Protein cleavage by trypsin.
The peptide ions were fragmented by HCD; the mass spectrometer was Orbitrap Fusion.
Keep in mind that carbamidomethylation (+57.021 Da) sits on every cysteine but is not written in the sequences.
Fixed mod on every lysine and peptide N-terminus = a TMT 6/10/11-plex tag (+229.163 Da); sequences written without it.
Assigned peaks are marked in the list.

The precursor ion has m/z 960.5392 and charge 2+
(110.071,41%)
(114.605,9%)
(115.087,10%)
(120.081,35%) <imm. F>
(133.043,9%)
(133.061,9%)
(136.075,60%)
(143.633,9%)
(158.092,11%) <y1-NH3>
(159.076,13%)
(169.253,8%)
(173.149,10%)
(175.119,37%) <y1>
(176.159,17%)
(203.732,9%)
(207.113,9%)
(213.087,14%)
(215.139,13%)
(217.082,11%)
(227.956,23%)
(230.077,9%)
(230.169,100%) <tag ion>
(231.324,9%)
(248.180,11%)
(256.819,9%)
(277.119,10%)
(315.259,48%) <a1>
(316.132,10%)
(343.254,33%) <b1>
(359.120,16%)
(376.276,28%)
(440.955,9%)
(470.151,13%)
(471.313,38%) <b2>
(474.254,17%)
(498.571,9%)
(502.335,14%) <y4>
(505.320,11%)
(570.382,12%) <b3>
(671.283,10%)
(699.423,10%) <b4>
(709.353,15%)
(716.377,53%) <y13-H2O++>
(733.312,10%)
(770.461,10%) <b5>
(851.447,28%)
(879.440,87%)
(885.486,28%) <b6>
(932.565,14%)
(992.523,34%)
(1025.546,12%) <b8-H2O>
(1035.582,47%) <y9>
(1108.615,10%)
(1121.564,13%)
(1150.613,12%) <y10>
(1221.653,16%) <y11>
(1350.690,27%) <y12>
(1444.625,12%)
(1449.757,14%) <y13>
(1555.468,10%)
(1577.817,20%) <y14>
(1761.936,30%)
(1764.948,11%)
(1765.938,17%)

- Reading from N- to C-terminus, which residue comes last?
  Arginine, R.

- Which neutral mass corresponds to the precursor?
  Neutral mass = 2 × (m/z − 1.00728) = 1919.064 Da.

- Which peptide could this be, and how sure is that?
  IQVEADGTVFETILR
Chance of being right: 99%
Other contenders: nothing close

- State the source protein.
  Cytoplasmic aconitate hydratase (C7LA95), residues 893 to 907; number of other genes with the same peptide: 1.

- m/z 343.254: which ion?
  The identity of the m/z 343.254 peak is b1: the first residue (I), charge 1+.